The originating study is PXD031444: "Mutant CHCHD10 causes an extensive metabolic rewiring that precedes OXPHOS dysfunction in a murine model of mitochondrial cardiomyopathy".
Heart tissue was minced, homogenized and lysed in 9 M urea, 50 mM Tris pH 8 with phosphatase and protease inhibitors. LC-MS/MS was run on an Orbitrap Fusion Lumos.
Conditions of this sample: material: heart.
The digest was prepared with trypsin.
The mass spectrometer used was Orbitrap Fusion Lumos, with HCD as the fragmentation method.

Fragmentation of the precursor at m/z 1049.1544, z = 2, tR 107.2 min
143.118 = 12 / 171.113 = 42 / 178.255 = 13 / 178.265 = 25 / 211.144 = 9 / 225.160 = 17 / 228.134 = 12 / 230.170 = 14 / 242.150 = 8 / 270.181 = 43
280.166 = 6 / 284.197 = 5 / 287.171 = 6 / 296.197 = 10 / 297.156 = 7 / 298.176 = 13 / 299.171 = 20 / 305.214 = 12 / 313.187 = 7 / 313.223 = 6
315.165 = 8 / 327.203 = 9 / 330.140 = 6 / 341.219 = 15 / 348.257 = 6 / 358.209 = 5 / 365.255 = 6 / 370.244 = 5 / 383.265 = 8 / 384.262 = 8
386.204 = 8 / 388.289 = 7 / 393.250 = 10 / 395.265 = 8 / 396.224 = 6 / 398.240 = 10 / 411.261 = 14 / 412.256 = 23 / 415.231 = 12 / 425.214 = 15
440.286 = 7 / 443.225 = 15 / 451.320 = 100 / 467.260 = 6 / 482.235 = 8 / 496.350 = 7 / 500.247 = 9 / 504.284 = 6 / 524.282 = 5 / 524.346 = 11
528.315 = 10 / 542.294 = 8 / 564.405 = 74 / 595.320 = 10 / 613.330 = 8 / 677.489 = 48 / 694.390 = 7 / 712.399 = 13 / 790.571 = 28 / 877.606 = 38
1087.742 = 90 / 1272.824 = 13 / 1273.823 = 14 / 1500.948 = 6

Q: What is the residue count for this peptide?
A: 19 residues long.

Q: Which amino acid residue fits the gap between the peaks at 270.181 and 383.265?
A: Taking the difference yields 113.084, in agreement with leucine or isoleucine (L/I), residue mass 113.084.

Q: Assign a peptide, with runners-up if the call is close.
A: VAVLGASGGIGQPLSLLLK[TMTpro]
Probability: 99%
Close rivals: none in contention

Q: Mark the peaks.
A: y1 = 451.320; y7 = 1087.742; y2 = 564.405; y3 = 677.489; b3 = 270.181; b2 = 171.113; y5 = 877.606; y4 = 790.571; internal-IGQ = 299.171; internal-AVLG = 341.219; y9+i = 1273.823; internal-PLSL = 411.261; b9 = 712.399; internal-PLS = 298.176; y9 = 1272.824; internal-GGI = 228.134; whole tag = 305.214; a2 = 143.118; internal-PLSLL = 524.346; internal-PL = 211.144; internal-LGA = 242.150; internal-SGGI = 315.165; b4 = 383.265; b5 = 440.286; b9-H2O = 694.390; internal-PLS-H2O = 280.166; internal-IGQP = 396.224; b4-H2O = 365.255; internal-AVL = 284.197

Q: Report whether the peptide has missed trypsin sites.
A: The peptide contains none.